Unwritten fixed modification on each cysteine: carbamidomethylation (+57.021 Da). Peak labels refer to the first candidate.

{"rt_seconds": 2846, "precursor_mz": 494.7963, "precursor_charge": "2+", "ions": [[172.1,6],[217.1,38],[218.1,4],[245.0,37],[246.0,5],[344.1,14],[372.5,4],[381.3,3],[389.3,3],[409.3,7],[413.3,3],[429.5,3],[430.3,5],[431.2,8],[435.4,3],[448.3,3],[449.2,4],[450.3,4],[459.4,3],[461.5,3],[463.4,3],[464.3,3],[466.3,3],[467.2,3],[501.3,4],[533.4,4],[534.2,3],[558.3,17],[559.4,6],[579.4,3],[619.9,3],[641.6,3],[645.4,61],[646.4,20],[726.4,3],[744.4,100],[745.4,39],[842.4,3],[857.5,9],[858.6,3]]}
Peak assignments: {"430.3": "y4", "501.3": "y5", "558.3": "y6", "645.4": "y7", "744.4": "y8", "857.5": "y9", "245.0": "b2", "344.1": "b3", "431.2": "b4", "842.4": "b9", "726.4": "y8-H2O", "217.1": "a2", "646.4": "y7 iso1", "745.4": "y8 iso1", "858.6": "y9 iso1"}
Peptide matches: {"MLVSGAGLIK": "99%"}
Modifications: none | Monoisotopic mass: 987.5787 Da | Precursor error: -0.6 ppm | Explained intensity: 80% | Bond coverage: 7 of 9 | Protein match: Chaperonin alpha subunit (TCDM_04101, V5B209) | Order taken from the database: G7-I9

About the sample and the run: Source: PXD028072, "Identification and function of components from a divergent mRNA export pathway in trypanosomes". Species sampled: Trypanosoma cruzi Dm28c. Sample details: strain: Dm28c; treatment: pull-down bait TcSub2. The digestion used trypsin. Mass spectrometer: LTQ Orbitrap XL ETD. Expect fragment mass errors of up to 0.5 m/z.